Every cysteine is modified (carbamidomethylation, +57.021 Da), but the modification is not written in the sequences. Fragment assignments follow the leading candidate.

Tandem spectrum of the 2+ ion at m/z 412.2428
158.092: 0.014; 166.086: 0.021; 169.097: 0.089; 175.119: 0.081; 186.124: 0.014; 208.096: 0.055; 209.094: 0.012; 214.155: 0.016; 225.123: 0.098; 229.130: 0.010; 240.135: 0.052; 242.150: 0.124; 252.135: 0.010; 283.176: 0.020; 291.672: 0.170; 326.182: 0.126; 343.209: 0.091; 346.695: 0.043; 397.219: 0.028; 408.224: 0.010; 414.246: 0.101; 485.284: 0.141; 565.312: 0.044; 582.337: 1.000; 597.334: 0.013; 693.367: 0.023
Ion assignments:
* 158.092 = y1-NH3+
* 169.097 = internal-PA
* 175.119 = y1+
* 214.155 = a2+
* 225.123 = b2-NH3+
* 229.130 = y2-NH3+
* 240.135 = internal-PAA
* 242.150 = b2+
* 291.672 = y6++
* 326.182 = y3-NH3+
* 343.209 = y3+
* 397.219 = y4-NH3+
* 408.224 = internal-PAAPA
* 414.246 = y4+
* 485.284 = y5+
* 565.312 = y6-NH3+
* 582.337 = y6+
* 693.367 = y7-NH3+
Best match: IQPAAPAR [fairly confident, 90%]
PTMs: none; Elemental formula: C36H62N12O10; Monoisotopic mass: 822.4712 Da; Precursor error: -0.2 ppm; Matched intensity: 92%

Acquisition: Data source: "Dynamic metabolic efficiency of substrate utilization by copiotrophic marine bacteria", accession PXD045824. Species in the dataset: Alteromonas macleodii and Ruegeria pomeroyi DSS-3. Recorded for this sample: strain: DSS-3; material: cells; medium: acetate. Protease for the digest: trypsin. The data come from Orbitrap Fusion.